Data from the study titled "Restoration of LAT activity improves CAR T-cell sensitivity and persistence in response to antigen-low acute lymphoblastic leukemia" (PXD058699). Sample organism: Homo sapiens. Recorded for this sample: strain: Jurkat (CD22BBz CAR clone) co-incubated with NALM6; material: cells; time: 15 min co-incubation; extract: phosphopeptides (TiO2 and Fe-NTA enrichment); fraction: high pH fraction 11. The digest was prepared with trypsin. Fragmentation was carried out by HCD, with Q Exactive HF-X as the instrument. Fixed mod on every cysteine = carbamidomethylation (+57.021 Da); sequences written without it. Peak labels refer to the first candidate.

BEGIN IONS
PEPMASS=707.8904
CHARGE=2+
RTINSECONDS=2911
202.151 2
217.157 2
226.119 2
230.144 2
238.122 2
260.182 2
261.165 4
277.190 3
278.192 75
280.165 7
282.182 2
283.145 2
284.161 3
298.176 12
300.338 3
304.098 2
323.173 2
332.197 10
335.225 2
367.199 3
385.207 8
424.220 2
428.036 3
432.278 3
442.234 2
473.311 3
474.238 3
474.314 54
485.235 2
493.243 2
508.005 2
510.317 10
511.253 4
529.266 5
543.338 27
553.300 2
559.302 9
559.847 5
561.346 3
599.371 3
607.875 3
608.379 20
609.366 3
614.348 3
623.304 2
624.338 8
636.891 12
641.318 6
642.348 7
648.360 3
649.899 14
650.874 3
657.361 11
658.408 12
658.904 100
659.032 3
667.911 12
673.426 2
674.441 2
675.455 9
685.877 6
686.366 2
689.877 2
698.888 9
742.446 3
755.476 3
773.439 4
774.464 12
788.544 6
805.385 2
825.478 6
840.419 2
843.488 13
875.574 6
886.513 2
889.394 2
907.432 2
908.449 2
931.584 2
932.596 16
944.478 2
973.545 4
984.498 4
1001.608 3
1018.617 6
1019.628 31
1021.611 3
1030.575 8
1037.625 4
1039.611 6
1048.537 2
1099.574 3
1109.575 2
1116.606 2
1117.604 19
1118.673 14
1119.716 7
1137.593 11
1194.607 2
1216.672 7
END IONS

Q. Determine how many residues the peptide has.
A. 13 residues in total.

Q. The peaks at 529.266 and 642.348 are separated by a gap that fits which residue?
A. The gap is 113.082, which matches leucine or isoleucine (L/I), residue mass 113.084.

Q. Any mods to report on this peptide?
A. Yes. Modification list: a SILAC label on K8, phosphorylation on S9 and a heavy SILAC label on R13.

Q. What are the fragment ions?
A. 278.192 (y2 +PR[+6.0201]); 474.314 (y4 +PV); 641.318 (y5 +S[+79.9663]); 773.439 (y6 +K[+4.0251]); 886.513 (y7 +L); 973.545 (y8 +S); 1030.575 (y9 +G); 1117.604 (y10 +S); 559.302 (y10++); 1216.672 (y11 +V); 657.361 (y12++ +P); 298.176 (b3 +TPV); 385.207 (b4 +S); 442.234 (b5 +G); 529.266 (b6 +S); 642.348 (b7 +L); 774.464 (b8 +K[+4.0251]); 1137.593 (b11 +S[+79.9663]PV); 260.182 (y2-H2O); 261.165 (y2-NH3); 543.338 (y5-H3PO4); 623.304 (y5-H2O); 675.455 (y6-H3PO4); 788.544 (y7-H3PO4); 875.574 (y8-H3PO4); 932.596 (y9-H3PO4); 1019.628 (y10-H3PO4); 1099.574 (y10-H2O); 510.317 (y10-H3PO4++); 1118.673 (y11-H3PO4); 559.847 (y11-H3PO4++); 608.379 (y12-H3PO4++); 648.360 (y12-H2O++); 280.165 (b3-H2O); 367.199 (b4-H2O); 424.220 (b5-H2O); 511.253 (b6-H2O); 624.338 (b7-H2O); 843.488 (b9-H3PO4); 1039.611 (b11-H3PO4); 614.348 (a7); 658.904 (prec-H3PO4++); 698.888 (prec-H2O++); 284.161 (PVS internal)

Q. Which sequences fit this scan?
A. TPVSGSLK[+4.0251]S[+79.9663]PVPR[+6.0201]
Estimated probability: 99%

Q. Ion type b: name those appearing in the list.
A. b3, b4, b5, b6, b7, b8 and b11.